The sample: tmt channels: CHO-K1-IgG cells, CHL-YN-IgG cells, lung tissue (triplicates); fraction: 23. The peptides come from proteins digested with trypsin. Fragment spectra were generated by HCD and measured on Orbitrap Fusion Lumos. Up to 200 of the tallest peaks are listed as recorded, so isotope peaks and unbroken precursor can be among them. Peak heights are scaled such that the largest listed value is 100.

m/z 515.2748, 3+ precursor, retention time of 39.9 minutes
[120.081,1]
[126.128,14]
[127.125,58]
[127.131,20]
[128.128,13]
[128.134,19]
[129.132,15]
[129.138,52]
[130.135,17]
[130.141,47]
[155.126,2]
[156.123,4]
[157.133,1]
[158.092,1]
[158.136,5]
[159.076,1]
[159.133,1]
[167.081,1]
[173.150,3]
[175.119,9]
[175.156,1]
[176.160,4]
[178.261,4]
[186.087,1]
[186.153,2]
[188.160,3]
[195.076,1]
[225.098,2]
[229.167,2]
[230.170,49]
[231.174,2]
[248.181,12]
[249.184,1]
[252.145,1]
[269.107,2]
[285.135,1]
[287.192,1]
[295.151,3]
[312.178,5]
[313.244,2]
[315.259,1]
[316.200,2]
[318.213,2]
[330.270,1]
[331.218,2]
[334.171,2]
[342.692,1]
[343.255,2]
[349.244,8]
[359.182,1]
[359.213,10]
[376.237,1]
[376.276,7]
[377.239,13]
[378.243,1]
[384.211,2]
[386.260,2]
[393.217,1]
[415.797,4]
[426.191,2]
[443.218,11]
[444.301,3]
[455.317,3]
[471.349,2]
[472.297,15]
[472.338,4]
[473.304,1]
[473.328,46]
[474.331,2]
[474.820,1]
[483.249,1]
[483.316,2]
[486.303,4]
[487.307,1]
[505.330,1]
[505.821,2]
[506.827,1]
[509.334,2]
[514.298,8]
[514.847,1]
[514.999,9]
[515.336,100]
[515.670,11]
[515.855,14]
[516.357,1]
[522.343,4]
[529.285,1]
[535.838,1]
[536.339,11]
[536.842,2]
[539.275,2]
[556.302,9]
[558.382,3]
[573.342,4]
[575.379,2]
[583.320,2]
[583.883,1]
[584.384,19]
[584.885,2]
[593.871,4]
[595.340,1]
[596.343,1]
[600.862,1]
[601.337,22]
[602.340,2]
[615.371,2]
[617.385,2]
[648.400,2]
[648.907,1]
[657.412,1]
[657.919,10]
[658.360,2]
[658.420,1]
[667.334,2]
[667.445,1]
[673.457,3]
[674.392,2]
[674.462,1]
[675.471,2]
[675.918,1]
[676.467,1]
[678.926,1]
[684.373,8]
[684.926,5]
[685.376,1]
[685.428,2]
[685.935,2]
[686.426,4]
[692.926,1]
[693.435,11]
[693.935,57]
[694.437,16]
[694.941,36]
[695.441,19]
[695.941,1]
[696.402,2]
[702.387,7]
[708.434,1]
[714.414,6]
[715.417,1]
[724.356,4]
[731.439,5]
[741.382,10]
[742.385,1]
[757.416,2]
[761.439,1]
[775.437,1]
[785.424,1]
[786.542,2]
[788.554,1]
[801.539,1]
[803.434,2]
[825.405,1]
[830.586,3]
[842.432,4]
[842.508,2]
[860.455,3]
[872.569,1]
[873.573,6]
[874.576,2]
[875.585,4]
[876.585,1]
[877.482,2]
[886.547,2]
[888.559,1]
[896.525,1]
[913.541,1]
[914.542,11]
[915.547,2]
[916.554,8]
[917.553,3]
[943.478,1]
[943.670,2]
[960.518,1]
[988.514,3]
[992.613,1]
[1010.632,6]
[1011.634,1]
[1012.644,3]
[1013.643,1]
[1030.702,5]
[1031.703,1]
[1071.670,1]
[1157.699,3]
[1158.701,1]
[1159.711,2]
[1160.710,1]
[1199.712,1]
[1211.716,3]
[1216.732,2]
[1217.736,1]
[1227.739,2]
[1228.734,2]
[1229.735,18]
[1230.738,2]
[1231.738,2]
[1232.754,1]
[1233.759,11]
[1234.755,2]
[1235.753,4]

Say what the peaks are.
175.119 → y1 +R
312.178 → y2 +H
443.218 → y3 +M
556.302 → y4 +I
741.382 → y6 +GQ
842.432 → y7 +T
943.478 → y8 +T
359.213 → b1 +[+229.1629]-E
472.297 → b2 +I
601.337 → b3 +E
702.387 → b4 +T
803.434 → b5 +T
860.455 → b6 +G
988.514 → b7 +Q
158.092 → y1-NH3
295.151 → y2-NH3
426.191 → y3-NH3
539.275 → y4-NH3
667.334 → y5-NH3
334.171 → y5-NH3++
724.356 → y6-NH3
825.405 → y7-NH3
785.424 → b5-H2O
331.218 → a1
444.301 → a2
573.342 → a3
674.392 → a4
775.437 → a5
960.518 → a7
230.170 → whole tag
126.128 → reporter ion
127.125 → reporter ion
127.131 → reporter ion
128.128 → reporter ion
128.134 → reporter ion
129.132 → reporter ion
129.138 → reporter ion
130.135 → reporter ion
130.141 → reporter ion
231.174 → whole tag M+1
473.304 → b2 M+1
602.340 → b3 M+1
742.385 → y6 M+1

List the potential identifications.
1. [+229.1629]-EIETTGQIMHR | 0.99
Probable second peptide in the scan: [+229.1629]-FHSLK[+229.1629]PK[+229.1629] [z=3] - y1 376.276, y2 473.328, b2 514.298, b4 714.414, y3 830.586, y4 943.670, y5 1030.702, b5 1071.670